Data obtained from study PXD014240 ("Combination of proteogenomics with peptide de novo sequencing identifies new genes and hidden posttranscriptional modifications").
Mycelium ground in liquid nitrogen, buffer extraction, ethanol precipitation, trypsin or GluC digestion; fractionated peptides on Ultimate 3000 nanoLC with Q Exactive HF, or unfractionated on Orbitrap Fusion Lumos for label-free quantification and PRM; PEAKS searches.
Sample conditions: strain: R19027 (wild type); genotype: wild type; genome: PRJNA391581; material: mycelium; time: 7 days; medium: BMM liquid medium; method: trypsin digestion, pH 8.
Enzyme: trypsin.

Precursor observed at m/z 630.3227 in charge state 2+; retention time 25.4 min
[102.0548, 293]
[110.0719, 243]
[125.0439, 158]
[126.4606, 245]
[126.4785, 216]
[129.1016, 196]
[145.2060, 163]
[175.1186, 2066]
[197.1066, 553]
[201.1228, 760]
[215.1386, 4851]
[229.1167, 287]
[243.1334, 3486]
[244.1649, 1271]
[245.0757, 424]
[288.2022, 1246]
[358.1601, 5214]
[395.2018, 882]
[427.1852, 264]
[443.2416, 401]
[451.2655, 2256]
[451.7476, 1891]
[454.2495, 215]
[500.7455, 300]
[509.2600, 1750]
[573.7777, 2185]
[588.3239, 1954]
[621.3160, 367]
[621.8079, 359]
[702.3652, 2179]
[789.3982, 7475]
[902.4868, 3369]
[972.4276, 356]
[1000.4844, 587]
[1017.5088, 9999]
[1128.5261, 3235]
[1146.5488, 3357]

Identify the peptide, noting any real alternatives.
IEDLSNHYIR (very strong)

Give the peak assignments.
175.1186 y1, 288.2022 y2, 451.2655 y3, 588.3239 y4, 702.3652 y5, 789.3982 y6, 395.2018 y6^2+, 902.4868 y7, 451.7476 y7^2+, 1017.5088 y8, 509.2600 y8^2+, 1146.5488 y9, 573.7777 y9^2+, 243.1334 b2, 358.1601 b3, 1000.4844 y8-17, 500.7455 y8-17^2+, 215.1386 a2, 621.3160 precursor-18^2+, 621.8079 precursor-17^2+, 201.1228 int. LS, 229.1167 int. DL, 245.0757 int. ED, 102.0548 imm. E, 110.0719 imm. H

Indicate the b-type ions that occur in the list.
b2 and b3.